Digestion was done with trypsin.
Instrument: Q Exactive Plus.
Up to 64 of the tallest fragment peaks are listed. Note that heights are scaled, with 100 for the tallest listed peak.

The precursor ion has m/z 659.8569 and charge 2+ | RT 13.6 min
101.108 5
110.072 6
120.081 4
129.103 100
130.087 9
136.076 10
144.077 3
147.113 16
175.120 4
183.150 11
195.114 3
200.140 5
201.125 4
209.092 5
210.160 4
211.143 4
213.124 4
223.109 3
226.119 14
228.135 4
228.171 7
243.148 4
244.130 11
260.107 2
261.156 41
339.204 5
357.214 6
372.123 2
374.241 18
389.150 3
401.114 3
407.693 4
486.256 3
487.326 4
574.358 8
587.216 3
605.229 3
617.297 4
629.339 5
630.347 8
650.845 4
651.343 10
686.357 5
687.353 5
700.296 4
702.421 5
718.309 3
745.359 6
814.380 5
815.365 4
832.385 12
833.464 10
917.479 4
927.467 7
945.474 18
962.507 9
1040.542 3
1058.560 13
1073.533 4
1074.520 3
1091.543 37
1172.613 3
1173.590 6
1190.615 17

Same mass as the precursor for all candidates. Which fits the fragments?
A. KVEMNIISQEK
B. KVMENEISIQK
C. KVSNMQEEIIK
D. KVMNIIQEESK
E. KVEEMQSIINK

The answer is E. Per candidate, the matched b and y ions number 7 for A, 5 for B, 5 for C, 5 for D and 19 for E.

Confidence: 99%
Marked peaks:
101.108,a1
129.103,y1-H2O
130.087,y1-NH3
147.113,y1
200.140,int. IN-CO
201.125,int. SI
210.160,b2-H2O
211.143,b2-NH3
228.135,int. IN
228.171,b2
243.148,y2-H2O
244.130,y2-NH3
260.107,int. MQ
261.156,y2
339.204,b3-H2O
357.214,b3
374.241,y3
389.150,int. EMQ
407.693,b7-H2O^2
486.256,b4
487.326,y4
574.358,y5
617.297,b5
650.845,precursor-H2O^2
651.343,precursor-NH3^2
702.421,y6
745.359,b6
814.380,b7-H2O
815.365,b7-NH3
832.385,b7
833.464,y7
917.479,a8
927.467,b8-H2O
945.474,b8
962.507,y8
1040.542,b9-H2O
1058.560,b9
1073.533,y9-H2O
1074.520,y9-NH3
1091.543,y9
1172.613,b10
1173.590,y10-NH3
1190.615,y10